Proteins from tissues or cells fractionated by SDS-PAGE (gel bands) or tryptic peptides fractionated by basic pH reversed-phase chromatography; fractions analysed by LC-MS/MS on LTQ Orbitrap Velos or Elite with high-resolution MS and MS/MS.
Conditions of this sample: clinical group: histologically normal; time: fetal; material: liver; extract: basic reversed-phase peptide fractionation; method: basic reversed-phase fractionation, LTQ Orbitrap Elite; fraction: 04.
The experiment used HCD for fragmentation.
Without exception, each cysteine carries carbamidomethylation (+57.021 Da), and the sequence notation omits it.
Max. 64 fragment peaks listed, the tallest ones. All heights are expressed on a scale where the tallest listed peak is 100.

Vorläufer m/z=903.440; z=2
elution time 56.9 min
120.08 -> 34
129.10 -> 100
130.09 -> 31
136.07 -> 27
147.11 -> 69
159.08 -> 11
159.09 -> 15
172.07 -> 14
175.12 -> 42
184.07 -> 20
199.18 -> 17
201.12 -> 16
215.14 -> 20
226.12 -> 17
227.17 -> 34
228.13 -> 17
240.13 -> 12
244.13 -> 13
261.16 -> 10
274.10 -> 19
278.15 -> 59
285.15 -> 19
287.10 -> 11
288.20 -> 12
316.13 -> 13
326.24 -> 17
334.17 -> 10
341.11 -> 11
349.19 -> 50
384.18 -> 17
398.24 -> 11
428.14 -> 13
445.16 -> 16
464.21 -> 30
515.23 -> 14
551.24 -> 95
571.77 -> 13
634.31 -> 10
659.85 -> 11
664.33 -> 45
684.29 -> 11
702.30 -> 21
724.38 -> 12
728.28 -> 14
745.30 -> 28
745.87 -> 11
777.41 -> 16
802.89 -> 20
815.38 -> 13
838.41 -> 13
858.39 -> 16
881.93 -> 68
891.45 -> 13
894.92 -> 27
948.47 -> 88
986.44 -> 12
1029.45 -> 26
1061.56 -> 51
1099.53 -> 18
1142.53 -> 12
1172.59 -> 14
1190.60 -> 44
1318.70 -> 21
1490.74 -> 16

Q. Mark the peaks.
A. y1 +K = 147.11; y2 +M = 278.15; y3 +A = 349.19; y4 +D = 464.21; y5 +S = 551.24; y6 +I = 664.33; y7 +I = 777.41; y8 +N = 891.45; y9 +G = 948.47; y10 +I = 1061.56; y11 +E = 1190.60; y12 +K = 1318.70; y12^2 = 659.85; y14 +GD = 1490.74; y14^2 = 745.87; y15^2 +N = 802.89; y16^2 +A = 838.41; b3 +[Carbamyl]-SAN = 316.13; b7 = 745.30; b8 +I = 858.39; b10 +GN = 1029.45; b10^2 = 515.23; b11 +I = 1142.53; b11^2 = 571.77; y1-18 = 129.10; y1-17 = 130.09; y11-18 = 1172.59; b2-18 = 184.07; b7-17 = 728.28; precursor-17^2 = 894.92; internal NG = 172.07; internal II-28 = 199.18; internal IS = 201.12; internal II = 227.17; internal NI = 228.13; internal DK = 244.13; internal SDA = 274.10; internal IGN = 285.15; internal NGD = 287.10; internal IGNI = 398.24

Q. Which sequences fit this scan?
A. [Carbamyl]-SANGDKEIGNIISDAMK, 99%

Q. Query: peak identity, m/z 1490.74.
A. That peak, m/z 1490.74, is y14: the last 14 residues (GDKEIGNIISDAMK), charge 1+.